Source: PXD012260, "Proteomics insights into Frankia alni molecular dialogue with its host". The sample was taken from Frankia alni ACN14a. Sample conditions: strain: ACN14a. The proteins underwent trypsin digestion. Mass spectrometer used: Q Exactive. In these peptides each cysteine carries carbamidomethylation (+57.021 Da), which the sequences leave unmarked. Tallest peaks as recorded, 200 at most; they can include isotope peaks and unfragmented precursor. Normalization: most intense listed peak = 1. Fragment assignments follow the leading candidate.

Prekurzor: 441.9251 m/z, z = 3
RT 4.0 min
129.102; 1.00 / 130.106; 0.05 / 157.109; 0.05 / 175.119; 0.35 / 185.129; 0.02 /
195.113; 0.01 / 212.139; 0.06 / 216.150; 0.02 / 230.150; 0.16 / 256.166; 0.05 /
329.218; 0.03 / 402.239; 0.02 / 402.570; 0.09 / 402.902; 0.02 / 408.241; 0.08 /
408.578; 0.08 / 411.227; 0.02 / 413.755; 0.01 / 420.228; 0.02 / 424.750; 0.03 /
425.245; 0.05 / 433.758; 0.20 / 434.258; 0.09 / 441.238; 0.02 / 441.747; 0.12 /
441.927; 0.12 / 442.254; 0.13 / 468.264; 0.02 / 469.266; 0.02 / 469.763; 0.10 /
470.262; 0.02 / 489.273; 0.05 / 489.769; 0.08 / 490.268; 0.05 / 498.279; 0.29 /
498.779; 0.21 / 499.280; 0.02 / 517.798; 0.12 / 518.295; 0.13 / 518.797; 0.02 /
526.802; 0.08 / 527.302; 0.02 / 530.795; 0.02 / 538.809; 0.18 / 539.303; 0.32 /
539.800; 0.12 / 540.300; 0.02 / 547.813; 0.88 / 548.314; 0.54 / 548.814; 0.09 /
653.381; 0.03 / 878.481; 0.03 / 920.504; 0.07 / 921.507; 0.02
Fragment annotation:
157.109 y1-H2O
175.119 y1
195.113 int. PP
212.139 b2-H2O
230.150 b2
329.218 b3
408.241 y10^3
408.578 y10^3 isotope
425.245 y7-NH3^2
433.758 y7^2
434.258 y7^2 isotope
441.927 parent^3
489.273 y8-H2O^2
489.769 y8-NH3^2
490.268 y8-NH3^2 isotope
498.279 y8^2
498.779 y8^2 isotope
499.280 y8^2 2nd isotope
538.809 y9-H2O^2
539.303 y4-NH3
547.813 y9^2
548.314 y9^2 isotope
548.814 y9^2 2nd isotope
653.381 y5
ID: TKVEGRPPQRR 0.99
Monoisotopic mass: 1322.7531 Da; Precursor error: +0.3 ppm; Matched intensity: 62%; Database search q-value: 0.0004; From protein: Two-component system response regulator (FRAAL6583, Q0RBI0); Position in protein: 179-189; Neutral mass: 1322.753 Da